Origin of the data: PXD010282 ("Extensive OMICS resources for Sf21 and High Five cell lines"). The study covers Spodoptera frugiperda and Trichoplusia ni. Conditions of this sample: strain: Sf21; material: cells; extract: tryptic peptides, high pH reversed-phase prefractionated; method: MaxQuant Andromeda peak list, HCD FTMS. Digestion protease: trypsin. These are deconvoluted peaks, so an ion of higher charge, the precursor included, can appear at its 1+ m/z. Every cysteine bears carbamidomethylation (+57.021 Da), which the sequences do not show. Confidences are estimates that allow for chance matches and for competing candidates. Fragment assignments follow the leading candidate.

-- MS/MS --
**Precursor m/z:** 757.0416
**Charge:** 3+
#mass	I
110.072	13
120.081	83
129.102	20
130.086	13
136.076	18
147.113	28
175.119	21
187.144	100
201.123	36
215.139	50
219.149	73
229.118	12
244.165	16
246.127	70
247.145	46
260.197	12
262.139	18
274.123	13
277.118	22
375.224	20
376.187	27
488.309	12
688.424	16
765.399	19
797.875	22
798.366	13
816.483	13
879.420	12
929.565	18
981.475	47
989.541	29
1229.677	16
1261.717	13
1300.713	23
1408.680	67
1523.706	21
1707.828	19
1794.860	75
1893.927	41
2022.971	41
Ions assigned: y1 (175.12), y6 (765.40), y8 (981.48), y12 (1408.68), y13 (1523.71), y14 2+ (797.88), y15 (1707.83), y16 (1794.86), y17 (1893.93), y18 (2022.97), b2 (247.15), b3 (376.19), a2 (219.15), SL internal (201.12), EV internal (229.12), FE internal (277.12), imm. F (120.08)
Putative IDs:
* VFEVSLADLQADTDAERSFR - secure
PTMs: none | Elemental formula: C98H153N27O35 | Mass error: +0.3 ppm | Cleavages seen: 10 of 19 | From protein: Small ribosomal subunit protein eS1 (Q95V35) | Position in protein: 66-85